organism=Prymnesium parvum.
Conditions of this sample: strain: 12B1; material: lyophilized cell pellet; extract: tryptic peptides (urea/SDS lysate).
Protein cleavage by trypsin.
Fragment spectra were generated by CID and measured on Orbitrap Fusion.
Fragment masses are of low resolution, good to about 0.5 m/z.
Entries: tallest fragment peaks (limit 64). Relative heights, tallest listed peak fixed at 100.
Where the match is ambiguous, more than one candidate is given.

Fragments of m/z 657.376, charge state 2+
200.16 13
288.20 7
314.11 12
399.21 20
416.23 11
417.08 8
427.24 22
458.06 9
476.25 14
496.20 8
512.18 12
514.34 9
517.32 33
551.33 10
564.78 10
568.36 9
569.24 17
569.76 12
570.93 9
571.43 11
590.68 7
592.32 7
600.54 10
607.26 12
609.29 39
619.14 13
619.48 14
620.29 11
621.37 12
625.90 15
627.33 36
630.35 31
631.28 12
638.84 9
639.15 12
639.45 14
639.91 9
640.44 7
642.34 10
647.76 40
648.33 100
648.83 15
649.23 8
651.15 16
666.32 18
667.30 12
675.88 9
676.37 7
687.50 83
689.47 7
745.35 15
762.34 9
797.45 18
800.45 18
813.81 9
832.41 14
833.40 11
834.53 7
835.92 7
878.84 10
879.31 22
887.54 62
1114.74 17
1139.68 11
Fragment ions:
648.33 prec-H2O(2+)
687.50 y6
887.54 y8
609.29 b6-H2O
627.33 b6
517.32 y4
630.35 y5
427.24 b4
399.21 a4 or y3-NH3
666.32 b7-H2O
800.45 y7
797.45 b8
1114.74 y10
200.16 b2
314.11 b3
631.28 y5+i
1139.68 b11
416.23 y3
514.34 b5
496.20 b5-H2O
288.20 y2
Candidates:
1. AQNISIGLTQIR (99%)
PTMs: none; Molecular formula: C56H100N18O18; Theoretical neutral mass: 1312.7463 Da; Explained intensity: 54%; Bond coverage: 10 of 11; Protein: Formin-like protein (AB1Y20_001360, A0AB34KBH9); Position in protein: 910-921; Measured neutral mass: 1312.737 Da